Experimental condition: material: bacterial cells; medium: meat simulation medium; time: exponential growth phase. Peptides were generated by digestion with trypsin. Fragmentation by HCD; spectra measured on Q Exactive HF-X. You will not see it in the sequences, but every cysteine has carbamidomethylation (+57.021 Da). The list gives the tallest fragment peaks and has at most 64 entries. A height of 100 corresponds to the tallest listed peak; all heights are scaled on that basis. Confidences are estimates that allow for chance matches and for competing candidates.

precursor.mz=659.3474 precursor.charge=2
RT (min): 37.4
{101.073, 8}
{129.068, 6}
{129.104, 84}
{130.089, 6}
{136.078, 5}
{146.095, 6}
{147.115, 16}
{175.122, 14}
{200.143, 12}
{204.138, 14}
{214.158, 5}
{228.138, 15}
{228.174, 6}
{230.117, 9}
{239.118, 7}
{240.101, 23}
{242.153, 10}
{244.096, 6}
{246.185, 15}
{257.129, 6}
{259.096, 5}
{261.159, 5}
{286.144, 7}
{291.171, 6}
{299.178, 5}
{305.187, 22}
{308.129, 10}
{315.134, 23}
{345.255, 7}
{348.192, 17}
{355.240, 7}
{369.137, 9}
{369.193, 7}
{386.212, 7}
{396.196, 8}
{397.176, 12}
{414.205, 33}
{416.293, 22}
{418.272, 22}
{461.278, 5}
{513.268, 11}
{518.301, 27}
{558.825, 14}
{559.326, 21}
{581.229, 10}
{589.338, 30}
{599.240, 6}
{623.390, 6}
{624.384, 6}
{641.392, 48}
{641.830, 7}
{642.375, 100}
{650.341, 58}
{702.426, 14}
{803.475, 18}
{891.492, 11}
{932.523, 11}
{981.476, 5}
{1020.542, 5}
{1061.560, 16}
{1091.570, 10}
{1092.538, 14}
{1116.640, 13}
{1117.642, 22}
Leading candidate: QQEETLAGLGSGK, probability 99%
PTMs: none; Molecular formula: C54H92N16O22; Monoisotopic mass: 1316.6572 Da; Intensity explained: 39%; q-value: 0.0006; From protein: Transcription-repair-coupling factor (mfd, A0A2X0SDE7); Position in protein: 715-727; Observed mass: 1316.680 Da; Residues the ladder does not order: none
Fragment ions: {"101.073": "a1", "129.104": "y1-18", "130.089": "y1-17", "147.115": "y1", "204.138": "y2", "239.118": "b2-18", "240.101": "b2-17", "242.153": "internal-LAG", "257.129": "b2", "291.171": "y3", "348.192": "y4", "355.240": "internal-LAGL", "461.278": "y5", "518.301": "y6", "589.338": "y7", "599.240": "b5-17", "650.341": "prec-18^2", "702.426": "y8", "803.475": "y9", "932.523": "y10", "1061.560": "y11"}
Likely co-fragmented peptide: INAESGELTAVSK (2+, m/z 659.86): b2 228.138, b3 299.178, y9 891.492, y10 1020.542, y11 1091.570